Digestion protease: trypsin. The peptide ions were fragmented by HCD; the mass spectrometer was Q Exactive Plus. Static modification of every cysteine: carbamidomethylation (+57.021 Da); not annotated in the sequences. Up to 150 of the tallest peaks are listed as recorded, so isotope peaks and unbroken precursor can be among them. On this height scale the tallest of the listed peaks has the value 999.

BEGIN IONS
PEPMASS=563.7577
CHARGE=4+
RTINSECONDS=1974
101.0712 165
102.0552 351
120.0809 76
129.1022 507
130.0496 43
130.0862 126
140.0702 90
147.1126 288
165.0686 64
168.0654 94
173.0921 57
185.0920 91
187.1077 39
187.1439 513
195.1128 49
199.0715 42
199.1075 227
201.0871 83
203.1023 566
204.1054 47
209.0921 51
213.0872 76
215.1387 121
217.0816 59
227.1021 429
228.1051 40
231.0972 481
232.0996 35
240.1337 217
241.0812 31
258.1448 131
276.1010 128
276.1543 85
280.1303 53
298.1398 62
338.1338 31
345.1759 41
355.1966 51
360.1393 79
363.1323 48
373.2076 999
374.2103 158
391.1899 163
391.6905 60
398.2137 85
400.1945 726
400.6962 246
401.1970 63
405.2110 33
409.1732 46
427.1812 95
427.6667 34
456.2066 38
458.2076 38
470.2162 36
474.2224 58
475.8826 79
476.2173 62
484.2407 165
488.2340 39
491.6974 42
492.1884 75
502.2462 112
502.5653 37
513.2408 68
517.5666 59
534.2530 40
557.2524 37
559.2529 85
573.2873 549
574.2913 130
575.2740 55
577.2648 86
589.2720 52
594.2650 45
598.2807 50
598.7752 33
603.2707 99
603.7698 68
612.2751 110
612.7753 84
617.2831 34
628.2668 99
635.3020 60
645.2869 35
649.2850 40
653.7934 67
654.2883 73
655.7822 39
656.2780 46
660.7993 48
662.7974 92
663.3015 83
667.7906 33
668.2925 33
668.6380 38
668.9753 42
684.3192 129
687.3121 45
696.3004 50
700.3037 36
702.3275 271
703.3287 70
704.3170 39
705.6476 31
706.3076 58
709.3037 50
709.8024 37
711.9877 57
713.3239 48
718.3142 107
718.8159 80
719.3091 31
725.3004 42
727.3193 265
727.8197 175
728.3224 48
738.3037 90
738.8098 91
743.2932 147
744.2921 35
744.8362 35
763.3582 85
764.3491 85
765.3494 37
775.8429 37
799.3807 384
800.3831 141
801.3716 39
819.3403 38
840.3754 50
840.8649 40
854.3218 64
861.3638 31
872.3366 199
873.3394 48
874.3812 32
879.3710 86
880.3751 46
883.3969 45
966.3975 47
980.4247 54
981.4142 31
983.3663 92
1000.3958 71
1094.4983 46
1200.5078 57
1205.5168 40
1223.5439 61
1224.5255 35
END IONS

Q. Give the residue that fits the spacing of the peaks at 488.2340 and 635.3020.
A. A residue mass of 147.0684, that of phenylalanine (F), matches the observed gap of 147.0680.

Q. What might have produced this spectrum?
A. {"TEEKFEDTKDTEPEAEPEK": "near certain, 99%"}

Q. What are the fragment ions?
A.
* 102.06 = imm E
* 120.08 = imm F
* 129.10 = y1-H2O
* 130.09 = y1-NH3
* 147.11 = y1
* 173.09 = internal EA-CO
* 187.11 = y3²⁺
* 199.07 = internal DT-H2O
* 199.11 = internal EP-CO
* 201.09 = internal EA
* 203.10 = a2
* 204.11 = a2 isotope
* 209.09 = internal EP-H2O
* 213.09 = b2-H2O
* 217.08 = internal DT
* 227.10 = internal EP
* 228.11 = internal EP isotope
* 231.10 = b2
* 232.10 = b2 isotope
* 258.14 = y2-H2O
* 276.15 = y2
* 280.13 = internal PEA-H2O
* 298.14 = internal PEA
* 345.18 = internal DTK
* 355.20 = y3-H2O
* 360.14 = b3
* 373.21 = y3
* 374.21 = y3 isotope
* 391.19 = y7-H2O²⁺
* 391.69 = y7-H2O²⁺ isotope
* 400.19 = y7²⁺
* 400.70 = y7²⁺ isotope
* 401.20 = y7²⁺ 2nd isotope
* 405.21 = internal EKF
* 427.18 = internal EPEA
* 456.21 = y8-NH3²⁺
* 474.22 = internal EDTK
* 484.24 = y4-H2O
* 488.23 = b4
* 502.25 = y4
* 517.57 = b13³⁺
* 534.25 = internal EEKF
* 559.25 = precursor-H2O⁴⁺
* 573.29 = y5
* 574.29 = y5 isotope
* 603.27 = b10-H2O²⁺
* 603.77 = b10-H2O²⁺ isotope
* 612.28 = b10²⁺
* 612.78 = b10²⁺ isotope
* 635.30 = b5
* 653.79 = b11-H2O²⁺
* 654.29 = b11-NH3²⁺
* 662.80 = b11²⁺
* 663.30 = b11²⁺ isotope
* 684.32 = y6-H2O
* 702.33 = y6
* 703.33 = y6 isotope
* 718.31 = b12-H2O²⁺
* 718.82 = b12-H2O²⁺ isotope
* 727.32 = b12²⁺
* 727.82 = b12²⁺ isotope
* 728.32 = b12²⁺ 2nd isotope
* 744.84 = y13²⁺
* 764.35 = b6
* 765.35 = b6 isotope
* 775.84 = b13²⁺
* 799.38 = y7
* 800.38 = y7 isotope
* 861.36 = b7-H2O
* 874.38 = y15-NH3²⁺
* 879.37 = b7
* 880.38 = b7 isotope
* 980.42 = b8
* 1223.54 = b10
Likely also present: TLM[Oxidation]QSLQEDDDGGHK, 3+, precursor 563.92. Ions: b2 215.14, y4 398.21, y5 513.24, b5 577.26, y6 628.27, y7 743.29, y8 872.34, y9 1000.40, y11 1200.51